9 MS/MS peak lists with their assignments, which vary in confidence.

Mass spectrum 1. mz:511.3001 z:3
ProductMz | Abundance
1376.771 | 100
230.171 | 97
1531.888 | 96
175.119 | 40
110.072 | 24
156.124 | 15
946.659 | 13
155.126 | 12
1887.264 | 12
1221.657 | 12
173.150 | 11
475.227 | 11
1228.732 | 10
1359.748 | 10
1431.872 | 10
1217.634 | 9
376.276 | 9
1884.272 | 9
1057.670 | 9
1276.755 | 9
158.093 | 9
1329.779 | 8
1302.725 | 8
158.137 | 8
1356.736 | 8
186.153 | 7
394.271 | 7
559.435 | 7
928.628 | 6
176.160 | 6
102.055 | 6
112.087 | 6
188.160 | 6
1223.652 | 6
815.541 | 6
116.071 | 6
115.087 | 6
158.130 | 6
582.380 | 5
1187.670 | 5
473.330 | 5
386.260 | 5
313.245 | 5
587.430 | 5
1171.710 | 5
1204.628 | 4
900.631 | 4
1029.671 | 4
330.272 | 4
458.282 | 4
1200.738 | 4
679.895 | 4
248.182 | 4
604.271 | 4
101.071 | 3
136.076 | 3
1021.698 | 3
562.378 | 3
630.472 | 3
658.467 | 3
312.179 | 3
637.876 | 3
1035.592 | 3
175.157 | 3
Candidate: (+229.16)-K(+229.16)K(+100.02)LEGGGER
Confidence: 0.90
Intensity explained: 44% | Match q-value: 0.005 | From protein: Histone H1.10 (H1-10, Q92522) | Protein's organism: Homo sapiens | Observed mass: 1530.878 Da
Matched peaks:
mz,ion
102.06,imm(E)
112.09,imm(R-NH3)
158.09,y1-NH3
175.12,y1
230.17,cleaved tag
475.23,y5
559.44,a1
587.43,b1
604.27,y6
815.54,b2
900.63,a3
928.63,b3
1029.67,a4
1057.67,b4
1171.71,b6
1200.74,a7
1228.73,b7
1531.89,prec

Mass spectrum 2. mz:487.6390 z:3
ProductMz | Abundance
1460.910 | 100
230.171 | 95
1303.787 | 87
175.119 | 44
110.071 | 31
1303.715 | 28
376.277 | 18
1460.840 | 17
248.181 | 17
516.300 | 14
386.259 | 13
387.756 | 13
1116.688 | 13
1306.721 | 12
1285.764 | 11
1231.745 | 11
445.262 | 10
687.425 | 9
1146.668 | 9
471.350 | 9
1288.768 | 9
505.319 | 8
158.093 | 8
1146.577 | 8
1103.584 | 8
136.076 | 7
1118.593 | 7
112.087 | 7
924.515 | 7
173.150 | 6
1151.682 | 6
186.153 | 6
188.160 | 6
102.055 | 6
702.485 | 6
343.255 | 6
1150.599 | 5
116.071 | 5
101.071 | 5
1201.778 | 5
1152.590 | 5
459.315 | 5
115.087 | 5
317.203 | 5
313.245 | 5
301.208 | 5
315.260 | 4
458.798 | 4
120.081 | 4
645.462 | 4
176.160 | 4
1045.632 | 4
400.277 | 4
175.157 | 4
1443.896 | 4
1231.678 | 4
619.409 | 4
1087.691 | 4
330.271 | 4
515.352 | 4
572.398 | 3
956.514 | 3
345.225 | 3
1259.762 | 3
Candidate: (+229.16)-SQALEK(+229.16)LGR with an M+1 precursor
Confidence: 0.85
Other candidates: another sequence or form (0.15)
Intensity explained: 26% | From protein: Protein unc-45 homolog A (UNC45A, Q9H3U1) | Protein's organism: Homo sapiens | Observed mass: 1459.895 Da (M+1 peak)
Matched peaks:
mz,ion
101.07,imm(Q)
102.06,imm(E)
112.09,imm(R-NH3)
158.09,y1-NH3
175.12,y1
230.17,cleaved tag
317.20,b1
345.23,y3
445.26,b2
516.30,b3
702.49,y4

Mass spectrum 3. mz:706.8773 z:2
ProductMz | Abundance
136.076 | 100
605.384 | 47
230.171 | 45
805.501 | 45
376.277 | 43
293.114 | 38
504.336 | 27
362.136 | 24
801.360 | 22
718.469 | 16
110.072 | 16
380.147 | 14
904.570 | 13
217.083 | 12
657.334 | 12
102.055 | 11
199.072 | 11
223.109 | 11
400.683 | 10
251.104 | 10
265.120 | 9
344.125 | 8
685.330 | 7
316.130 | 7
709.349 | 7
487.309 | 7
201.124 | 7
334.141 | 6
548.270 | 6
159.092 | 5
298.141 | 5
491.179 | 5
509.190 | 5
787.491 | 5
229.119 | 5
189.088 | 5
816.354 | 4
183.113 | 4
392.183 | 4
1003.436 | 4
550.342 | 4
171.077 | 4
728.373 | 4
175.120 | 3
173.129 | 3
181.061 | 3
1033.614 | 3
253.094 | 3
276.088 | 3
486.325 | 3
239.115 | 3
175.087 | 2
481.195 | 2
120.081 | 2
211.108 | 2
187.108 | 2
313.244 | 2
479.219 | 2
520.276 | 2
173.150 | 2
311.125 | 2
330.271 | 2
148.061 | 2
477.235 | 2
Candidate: ESYEVSLTQK(+229.16)
Confidence: 0.99
Intensity explained: 76% | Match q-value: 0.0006 | From protein: OCIA domain-containing protein 1 (OCIAD1, Q9NX40) | Protein's organism: Homo sapiens | Observed mass: 1411.740 Da
Matched peaks:
mz,ion
102.06,a1
136.08,imm(Y)
173.13,internal SL-CO
183.11,internal SL-H2O
187.11,internal VS
189.09,a2
199.07,b2-H2O
201.12,internal SL
211.11,internal EV-H2O
217.08,b2
223.11,internal SY-CO
229.12,internal EV
230.17,cleaved tag
251.10,internal SY
265.12,internal YE-CO
293.11,internal YE
362.14,b3-H2O
376.28,y1
380.15,b3
392.18,internal YEV
479.22,internal SYEV
481.20,a4
486.33,y2-H2O
487.31,y2-NH3
491.18,b4-H2O
504.34,y2
509.19,b4
605.38,y3
718.47,y4
787.49,y5-H2O
805.50,y5
904.57,y6
1033.61,y7

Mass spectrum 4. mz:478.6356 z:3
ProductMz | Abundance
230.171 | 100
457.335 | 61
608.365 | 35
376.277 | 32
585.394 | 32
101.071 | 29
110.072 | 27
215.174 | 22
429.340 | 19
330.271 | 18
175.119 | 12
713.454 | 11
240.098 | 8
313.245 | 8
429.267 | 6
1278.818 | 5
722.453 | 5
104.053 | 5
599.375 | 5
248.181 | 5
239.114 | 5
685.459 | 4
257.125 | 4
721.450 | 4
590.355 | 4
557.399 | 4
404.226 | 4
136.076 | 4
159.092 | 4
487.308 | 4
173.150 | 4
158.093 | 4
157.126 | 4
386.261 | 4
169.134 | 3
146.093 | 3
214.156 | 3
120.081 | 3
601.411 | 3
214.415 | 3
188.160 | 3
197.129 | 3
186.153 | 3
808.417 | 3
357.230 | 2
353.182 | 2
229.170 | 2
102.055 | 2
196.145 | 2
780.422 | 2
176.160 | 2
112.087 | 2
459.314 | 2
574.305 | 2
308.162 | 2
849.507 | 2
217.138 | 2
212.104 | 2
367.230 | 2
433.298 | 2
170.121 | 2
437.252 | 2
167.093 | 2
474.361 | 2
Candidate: K(+229.16)VQQLMTK(+229.16)
Confidence: 0.75
Other candidates: another sequence or form (0.25)
Observed mass: 1432.885 Da
Matched peaks:
mz,ion
101.07,imm(Q)
104.05,imm(M)
229.17,b2++
230.17,cleaved tag
257.13,internal QQ
330.27,a1
357.23,b4++
376.28,y1
429.34,a2
457.34,b2
459.31,y2-H2O
557.40,a3
585.39,b3
590.36,y3-H2O
608.37,y3
685.46,a4
713.45,b4
721.45,y4
849.51,y5

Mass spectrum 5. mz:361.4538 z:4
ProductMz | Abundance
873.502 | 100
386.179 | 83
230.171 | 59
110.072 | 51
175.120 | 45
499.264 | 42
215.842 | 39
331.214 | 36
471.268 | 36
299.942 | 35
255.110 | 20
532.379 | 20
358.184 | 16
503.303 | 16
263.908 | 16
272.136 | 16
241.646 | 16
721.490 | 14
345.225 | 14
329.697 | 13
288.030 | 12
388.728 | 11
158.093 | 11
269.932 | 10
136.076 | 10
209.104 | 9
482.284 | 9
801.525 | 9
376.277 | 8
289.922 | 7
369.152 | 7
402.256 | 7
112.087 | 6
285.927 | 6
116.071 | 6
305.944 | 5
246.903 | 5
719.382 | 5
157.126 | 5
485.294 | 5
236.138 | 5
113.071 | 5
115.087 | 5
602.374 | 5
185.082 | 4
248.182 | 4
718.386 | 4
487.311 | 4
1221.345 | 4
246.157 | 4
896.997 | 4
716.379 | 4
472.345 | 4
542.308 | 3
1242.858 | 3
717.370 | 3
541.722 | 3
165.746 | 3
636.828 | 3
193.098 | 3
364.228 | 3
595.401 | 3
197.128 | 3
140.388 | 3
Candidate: DRNLAPDEK(+229.16)R
Confidence: 0.99
Intensity explained: 56% | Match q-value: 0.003 | From protein: Luc7-like protein 3 (LUC7L3, O95232) | Protein's organism: Homo sapiens | Observed mass: 1441.786 Da
Matched peaks:
mz,ion
112.09,imm(R-NH3)
158.09,y1-NH3
175.12,y1
185.08,b3-NH3++
230.17,cleaved tag
255.11,b2-NH3
272.14,b2
331.21,y3++
358.18,a3
369.15,b3-NH3
386.18,b3
388.73,y4++
471.27,a4
487.31,internal EK(+229.16)
499.26,b4
532.38,y2
873.50,y5

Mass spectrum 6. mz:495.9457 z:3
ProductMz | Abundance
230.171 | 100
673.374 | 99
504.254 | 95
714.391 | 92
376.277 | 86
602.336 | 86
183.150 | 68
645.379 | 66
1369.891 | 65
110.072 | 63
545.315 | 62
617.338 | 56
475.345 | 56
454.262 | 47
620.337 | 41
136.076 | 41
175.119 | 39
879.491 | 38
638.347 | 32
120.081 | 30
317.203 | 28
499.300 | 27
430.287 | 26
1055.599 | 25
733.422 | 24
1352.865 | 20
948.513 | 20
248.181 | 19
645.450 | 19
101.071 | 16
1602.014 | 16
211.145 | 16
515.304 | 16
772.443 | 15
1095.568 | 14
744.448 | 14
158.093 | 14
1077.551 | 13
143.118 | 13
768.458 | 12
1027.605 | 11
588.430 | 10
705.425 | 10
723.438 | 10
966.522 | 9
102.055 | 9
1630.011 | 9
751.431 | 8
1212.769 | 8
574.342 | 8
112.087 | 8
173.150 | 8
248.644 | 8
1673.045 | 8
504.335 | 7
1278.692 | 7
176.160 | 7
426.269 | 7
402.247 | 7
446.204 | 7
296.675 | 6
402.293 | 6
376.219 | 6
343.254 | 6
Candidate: (+229.16)-SLN(+0.98)GAVPLGSNAR
Confidence: 0.99
Intensity explained: 45% | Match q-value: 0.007 | From protein: Activity-dependent neuroprotector homeobox protein (ADNP, Q9H2P0) | Protein's organism: Homo sapiens | Observed mass: 1484.815 Da
Matched peaks:
mz,ion
112.09,imm(R-NH3)
158.09,y1-NH3
175.12,y1
230.17,cleaved tag
317.20,b1
402.29,a2
430.29,b2
504.25,y5
545.32,b3
574.34,a4
602.34,b4
617.34,y6
645.38,a5
673.37,b5
714.39,y7
744.45,a6
772.44,b6

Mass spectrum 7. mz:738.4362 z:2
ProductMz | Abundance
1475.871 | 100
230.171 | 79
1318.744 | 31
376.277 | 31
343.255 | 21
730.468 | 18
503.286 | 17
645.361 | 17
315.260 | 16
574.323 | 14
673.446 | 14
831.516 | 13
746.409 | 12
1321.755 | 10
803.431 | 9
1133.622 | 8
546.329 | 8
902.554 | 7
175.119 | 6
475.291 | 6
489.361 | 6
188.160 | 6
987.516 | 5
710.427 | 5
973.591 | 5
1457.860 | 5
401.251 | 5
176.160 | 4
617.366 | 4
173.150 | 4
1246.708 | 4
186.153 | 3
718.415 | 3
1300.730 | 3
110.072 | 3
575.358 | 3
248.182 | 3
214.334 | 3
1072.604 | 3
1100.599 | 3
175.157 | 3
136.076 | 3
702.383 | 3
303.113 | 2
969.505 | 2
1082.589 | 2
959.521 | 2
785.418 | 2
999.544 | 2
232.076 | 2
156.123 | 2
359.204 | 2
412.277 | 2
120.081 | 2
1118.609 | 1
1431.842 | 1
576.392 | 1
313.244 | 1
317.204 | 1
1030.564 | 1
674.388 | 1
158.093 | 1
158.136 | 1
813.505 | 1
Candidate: (+229.16)-LC(+57.02)AATGPSIK(+229.16)
Confidence: 0.99
Intensity explained: 77% | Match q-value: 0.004 | From protein: Small ribosomal subunit protein RACK1 (RACK1, P63244) | Protein's organism: Homo sapiens | Observed mass: 1474.858 Da
Matched peaks:
mz,ion
230.17,cleaved tag
232.08,internal C(+57.02)A
303.11,internal C(+57.02)AA
315.26,a1
343.26,b1
376.28,y1
475.29,a2
489.36,y2
503.29,b2
546.33,a3
574.32,b3
576.39,y3
617.37,a4
645.36,b4
673.45,y4
718.42,a5
730.47,y5
746.41,b5
785.42,b6-H2O
803.43,b6
813.51,y6-H2O
831.52,y6
902.55,y7
959.52,a8
969.51,b8-H2O
973.59,y8
987.52,b8
1072.60,a9
1082.59,b9-H2O
1100.60,b9
1133.62,y9
1475.87,prec

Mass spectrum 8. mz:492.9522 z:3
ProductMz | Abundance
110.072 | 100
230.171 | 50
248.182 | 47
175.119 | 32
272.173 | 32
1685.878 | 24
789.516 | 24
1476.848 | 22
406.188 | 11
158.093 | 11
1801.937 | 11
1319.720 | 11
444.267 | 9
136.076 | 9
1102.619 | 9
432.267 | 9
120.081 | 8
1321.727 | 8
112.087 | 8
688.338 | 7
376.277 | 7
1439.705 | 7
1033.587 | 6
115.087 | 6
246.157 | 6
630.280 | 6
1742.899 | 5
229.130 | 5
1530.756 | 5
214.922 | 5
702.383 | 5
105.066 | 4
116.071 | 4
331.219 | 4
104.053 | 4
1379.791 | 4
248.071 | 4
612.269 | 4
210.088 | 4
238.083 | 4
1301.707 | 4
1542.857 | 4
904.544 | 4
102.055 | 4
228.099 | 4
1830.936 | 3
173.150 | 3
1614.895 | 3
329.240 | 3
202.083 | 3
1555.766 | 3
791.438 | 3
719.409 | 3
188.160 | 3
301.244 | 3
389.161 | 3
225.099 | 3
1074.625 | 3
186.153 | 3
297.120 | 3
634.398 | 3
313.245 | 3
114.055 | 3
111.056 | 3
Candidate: (+229.16)-VDEN(+0.98)GK(+229.16)ISR
Confidence: 0.99
Intensity explained: 32% | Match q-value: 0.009 | From protein: Ubiquitin-ribosomal protein eS31 fusion protein (RPS27A, P62979) | Protein's organism: Homo sapiens | Observed mass: 1475.835 Da
Matched peaks:
mz,ion
102.06,imm(E)
112.09,imm(R-NH3)
158.09,y1-NH3
175.12,y1
230.17,cleaved tag
301.24,a1
329.24,b1
444.27,b2
688.34,b4
789.52,y5
904.54,y6
1033.59,y7
1074.63,a6
1102.62,b6
1476.85,prec

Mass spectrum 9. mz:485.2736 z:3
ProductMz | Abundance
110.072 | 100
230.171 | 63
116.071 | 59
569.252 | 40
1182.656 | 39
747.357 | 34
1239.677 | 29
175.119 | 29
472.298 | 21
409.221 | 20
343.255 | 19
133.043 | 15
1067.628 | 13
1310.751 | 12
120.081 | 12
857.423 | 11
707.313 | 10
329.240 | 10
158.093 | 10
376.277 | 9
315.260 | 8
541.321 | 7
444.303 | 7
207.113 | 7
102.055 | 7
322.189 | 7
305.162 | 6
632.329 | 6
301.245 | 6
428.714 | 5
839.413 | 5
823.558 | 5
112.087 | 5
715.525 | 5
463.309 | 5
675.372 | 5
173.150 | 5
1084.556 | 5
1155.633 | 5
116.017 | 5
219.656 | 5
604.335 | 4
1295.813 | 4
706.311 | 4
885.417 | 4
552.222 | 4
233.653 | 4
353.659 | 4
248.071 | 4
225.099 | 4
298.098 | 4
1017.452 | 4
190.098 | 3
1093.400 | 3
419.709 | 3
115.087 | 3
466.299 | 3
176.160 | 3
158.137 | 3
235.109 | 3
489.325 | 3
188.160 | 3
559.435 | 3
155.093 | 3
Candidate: (+229.16)-VHK(+229.16)EDDGVP
Confidence: 0.99
Intensity explained: 45% | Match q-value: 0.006 | From protein: Cell adhesion molecule 1 (CADM1, Q9BY67) | Protein's organism: Homo sapiens | Observed mass: 1452.799 Da
Matched peaks:
mz,ion
102.06,imm(E)
110.07,imm(H)
116.07,y1
230.17,cleaved tag
233.65,b2++
301.25,a1
329.24,b1
466.30,b2
823.56,b3
1067.63,b5
1182.66,b6
1239.68,b7

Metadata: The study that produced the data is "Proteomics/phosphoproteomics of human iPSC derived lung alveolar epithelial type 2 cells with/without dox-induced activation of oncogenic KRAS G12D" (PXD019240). The sample was taken from Homo sapiens. The enzyme used for digestion was trypsin. Run on Q Exactive HF-X. Fragment peaks have been charge-reduced to 1+ wherever their charge could be determined.